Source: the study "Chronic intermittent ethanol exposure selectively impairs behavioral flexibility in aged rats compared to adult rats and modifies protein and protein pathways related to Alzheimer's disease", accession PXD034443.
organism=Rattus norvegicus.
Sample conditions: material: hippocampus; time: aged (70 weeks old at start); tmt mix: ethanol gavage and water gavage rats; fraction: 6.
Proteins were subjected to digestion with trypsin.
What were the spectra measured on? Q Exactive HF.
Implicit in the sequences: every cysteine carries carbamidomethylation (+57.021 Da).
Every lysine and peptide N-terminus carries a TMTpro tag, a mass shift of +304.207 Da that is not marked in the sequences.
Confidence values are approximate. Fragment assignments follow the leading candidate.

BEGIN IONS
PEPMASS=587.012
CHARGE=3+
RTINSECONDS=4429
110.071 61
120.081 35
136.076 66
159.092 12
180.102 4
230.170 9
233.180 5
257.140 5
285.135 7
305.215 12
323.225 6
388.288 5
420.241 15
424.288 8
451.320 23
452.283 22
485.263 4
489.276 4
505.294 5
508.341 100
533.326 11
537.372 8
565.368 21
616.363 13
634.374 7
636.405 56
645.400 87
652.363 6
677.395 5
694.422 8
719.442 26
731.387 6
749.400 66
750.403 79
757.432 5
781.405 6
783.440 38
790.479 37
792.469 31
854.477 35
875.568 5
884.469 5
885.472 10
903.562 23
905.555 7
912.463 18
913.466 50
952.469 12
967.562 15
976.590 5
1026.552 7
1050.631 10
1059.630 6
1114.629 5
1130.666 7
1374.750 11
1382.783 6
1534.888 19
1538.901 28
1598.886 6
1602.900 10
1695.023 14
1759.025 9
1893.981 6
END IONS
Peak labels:
110.071,immonium H
120.081,immonium F
257.140,int FH-CO
285.135,int FH
305.215,whole tag
424.288,a(1)
451.320,y(1)
452.283,b(1)
508.341,y(2)
537.372,a(2)
565.368,b(2)
636.405,b(3)
645.400,y(3)
719.442,b(4)-CH4SO
783.440,b(4)
790.479,b(5)-CH4SO
792.469,y(4)
854.477,b(5)
903.562,b(6)-CH4SO
905.555,y(5)
967.562,b(6)
976.590,y(6)
1050.631,b(7)-CH4SO
1059.630,y(7)-CH4SO
1114.629,b(7)
1130.666,y(8)-CH4SO
1759.025,p
Proposed peptide: FIAM(+15.99)ALFHGK (99%)
Explained intensity: 56%
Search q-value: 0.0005
Measured neutral mass: 1758.014 Da